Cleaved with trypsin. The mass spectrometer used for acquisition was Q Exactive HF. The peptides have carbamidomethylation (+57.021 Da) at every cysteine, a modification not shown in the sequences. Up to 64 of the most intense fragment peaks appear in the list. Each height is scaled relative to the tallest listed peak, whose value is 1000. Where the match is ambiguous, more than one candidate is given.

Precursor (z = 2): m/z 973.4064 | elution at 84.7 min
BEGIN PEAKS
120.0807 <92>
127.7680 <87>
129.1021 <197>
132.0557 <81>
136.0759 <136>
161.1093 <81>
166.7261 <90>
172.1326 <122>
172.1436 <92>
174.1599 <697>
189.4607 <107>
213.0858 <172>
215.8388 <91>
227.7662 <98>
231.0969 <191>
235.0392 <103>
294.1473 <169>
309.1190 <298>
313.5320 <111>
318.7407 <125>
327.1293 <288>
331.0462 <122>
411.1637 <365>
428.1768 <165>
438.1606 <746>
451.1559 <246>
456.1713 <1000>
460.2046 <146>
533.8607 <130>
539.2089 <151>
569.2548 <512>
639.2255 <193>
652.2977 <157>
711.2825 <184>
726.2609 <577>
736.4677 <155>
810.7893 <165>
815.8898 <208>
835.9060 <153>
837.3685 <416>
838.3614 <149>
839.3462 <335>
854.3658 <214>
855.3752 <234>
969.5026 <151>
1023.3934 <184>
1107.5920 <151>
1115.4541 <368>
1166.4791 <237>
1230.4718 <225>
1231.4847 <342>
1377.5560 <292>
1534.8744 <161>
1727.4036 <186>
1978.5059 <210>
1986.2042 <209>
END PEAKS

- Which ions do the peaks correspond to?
  456.1713 b4 | 438.1606 b4-H2O | 726.2609 y6 | 569.2548 b5 | 1115.4541 y9 | 1231.4847 y10 isotope | 839.3462 y7 | 309.1190 b3-H2O | 1377.5560 y11 | 327.1293 b3 | 1166.4791 y10-CH4SO | 1230.4718 y10 | 129.1021 y1-H2O | 639.2255 y5 | 294.1473 y2 | 428.1768 a4 | 539.2089 FDFE internal | 460.2046 y4-CH4SO | 120.0807 imm(F)

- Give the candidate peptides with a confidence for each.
  #1 [Gln->pyro-Glu]-QNTELFDFELSDDDM[Oxidation]K	high

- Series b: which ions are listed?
  b3, b4 and b5.

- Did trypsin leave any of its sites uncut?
  No missed cleavages.